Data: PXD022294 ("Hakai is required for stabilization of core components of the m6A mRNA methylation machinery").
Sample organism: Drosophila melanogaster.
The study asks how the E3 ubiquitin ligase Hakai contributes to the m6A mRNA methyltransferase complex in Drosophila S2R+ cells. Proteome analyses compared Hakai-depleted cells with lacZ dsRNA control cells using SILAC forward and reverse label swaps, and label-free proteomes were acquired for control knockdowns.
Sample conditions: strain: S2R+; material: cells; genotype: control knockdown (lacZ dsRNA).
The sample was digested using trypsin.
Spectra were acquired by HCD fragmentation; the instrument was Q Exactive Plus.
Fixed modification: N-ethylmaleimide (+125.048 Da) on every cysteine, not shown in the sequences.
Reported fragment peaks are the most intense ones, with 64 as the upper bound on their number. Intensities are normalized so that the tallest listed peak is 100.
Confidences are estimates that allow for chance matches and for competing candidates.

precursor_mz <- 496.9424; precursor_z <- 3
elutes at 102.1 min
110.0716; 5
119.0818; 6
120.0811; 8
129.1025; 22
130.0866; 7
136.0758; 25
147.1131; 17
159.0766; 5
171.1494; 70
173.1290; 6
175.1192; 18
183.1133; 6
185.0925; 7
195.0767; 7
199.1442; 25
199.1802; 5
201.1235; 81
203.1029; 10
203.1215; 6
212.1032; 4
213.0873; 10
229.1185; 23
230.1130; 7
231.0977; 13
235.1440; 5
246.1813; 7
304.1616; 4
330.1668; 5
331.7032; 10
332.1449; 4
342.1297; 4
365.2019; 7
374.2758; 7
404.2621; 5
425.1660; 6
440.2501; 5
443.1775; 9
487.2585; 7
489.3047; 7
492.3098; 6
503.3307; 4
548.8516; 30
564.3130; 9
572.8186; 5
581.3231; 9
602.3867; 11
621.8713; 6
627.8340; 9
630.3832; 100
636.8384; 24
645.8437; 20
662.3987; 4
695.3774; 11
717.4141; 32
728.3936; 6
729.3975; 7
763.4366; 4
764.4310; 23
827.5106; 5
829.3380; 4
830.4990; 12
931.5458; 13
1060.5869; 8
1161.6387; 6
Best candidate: VVETETIDLDKVK 99%
PTMs: none | Molecular formula: C65H113N15O24 | Monoisotopic mass: 1487.8083 Da | Matched intensity: 37% | Cleavages seen: 12 of 12 | Stretches of unproven order: none
Peak annotations:
a2: 171.1494
y6: 717.4141
b2: 199.1442
y11-H2O²⁺: 636.8384
y1-H2O: 129.1025
y11²⁺: 645.8437
y1: 147.1131
y8: 931.5458
y7: 830.4990
y12²⁺: 695.3774
y5: 602.3867
y10²⁺: 581.3231
y9: 1060.5869
y1-NH3: 130.0866
y4: 489.3047
y2: 246.1813
y3: 374.2758
y10: 1161.6387
internal VET: 330.1668
internal TET: 332.1449